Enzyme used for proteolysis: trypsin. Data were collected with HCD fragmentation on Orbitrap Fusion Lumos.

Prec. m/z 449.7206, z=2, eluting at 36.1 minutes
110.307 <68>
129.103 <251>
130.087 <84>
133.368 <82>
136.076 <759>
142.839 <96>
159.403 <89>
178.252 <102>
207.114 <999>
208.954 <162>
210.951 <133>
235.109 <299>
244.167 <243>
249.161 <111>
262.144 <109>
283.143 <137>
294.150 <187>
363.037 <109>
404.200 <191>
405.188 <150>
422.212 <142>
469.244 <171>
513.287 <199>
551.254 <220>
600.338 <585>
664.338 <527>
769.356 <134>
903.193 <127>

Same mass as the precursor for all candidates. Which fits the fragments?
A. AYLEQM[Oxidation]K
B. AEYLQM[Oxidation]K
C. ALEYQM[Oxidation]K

AYLEQM[Oxidation]K, labeled A. Compare the matched b and y ions: 5 for A, 2 for B and 2 for C.

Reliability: 99%
Explained peaks:
- y2, 294.150
- y3, 422.212
- y4, 551.254
- y5, 664.338
- b2, 235.109
- y1-18, 129.103
- y1-17, 130.087
- y3-18, 404.200
- y3-17, 405.188
- y5-64, 600.338
- a2, 207.114
- immonium Y, 136.076